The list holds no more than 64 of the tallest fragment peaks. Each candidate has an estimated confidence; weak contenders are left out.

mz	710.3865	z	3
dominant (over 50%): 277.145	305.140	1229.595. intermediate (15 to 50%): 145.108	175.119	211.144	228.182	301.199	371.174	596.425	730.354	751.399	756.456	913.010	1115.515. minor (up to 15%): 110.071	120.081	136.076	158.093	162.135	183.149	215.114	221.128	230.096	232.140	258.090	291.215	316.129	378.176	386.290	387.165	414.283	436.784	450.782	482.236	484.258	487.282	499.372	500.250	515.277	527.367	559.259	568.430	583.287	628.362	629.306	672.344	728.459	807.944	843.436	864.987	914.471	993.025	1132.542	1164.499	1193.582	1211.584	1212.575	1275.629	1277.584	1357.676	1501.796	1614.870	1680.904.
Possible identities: {"(itraq4)-C(cam)PLLK(itraq4)PW(diox)ALTFSYGR": "90%"}
Modified residues: an iTRAQ 4-plex tag on the N-terminus, carbamidomethylation on C1, an iTRAQ 4-plex tag on K5 and dioxidation on W7 | Formula: C94[13C]6H153N23[15N]2O24S | Mass error: -0.3 ppm | Explained intensity: 73% | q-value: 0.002 | Order taken from the database: P2-L3, S12-Y13
Fragment annotation:
- 1229.595: y10
- 277.145: a1
- 305.140: b1
- 145.108: whole tag
- 1115.515: y9-NH3
- 596.425: PLLK(itraq4) internal
- 913.010: y14 2+
- 175.119: y1
- 751.399: y11 2+
- 730.354: y6
- 211.144: PL internal
- 183.149: PL-CO internal
- 136.076: immonium Y
- 914.471: y8
- 843.436: y7
- 387.165: PW(diox)A internal
- 515.277: b3
- 629.306: y5
- 1501.796: y11
- 158.093: y1-NH3
- 120.081: immonium F
- 450.782: b5 2+
- 1132.542: y9
- 482.236: y4
- 807.944: y12 2+
- 316.129: PW(diox) internal
- 1212.575: y10-NH3
- 215.114: y2-NH3
- 1211.584: y10-H2O
- 386.290: LK(itraq4) internal
- 628.362: b4
- 500.250: PW(diox)AL internal
- 378.176: y3-NH3
- 232.140: y2
- 1614.870: y12
- 487.282: a3
- 499.372: LLK(itraq4) internal

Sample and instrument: Organism(s): Mus musculus. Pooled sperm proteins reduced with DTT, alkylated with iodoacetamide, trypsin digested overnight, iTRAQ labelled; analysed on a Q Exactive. Recorded for this sample: material: sperm; itraq mix: Cmtm4 knockout and wild type. Enzyme used for proteolysis: trypsin. The mass spectrometer was Q Exactive.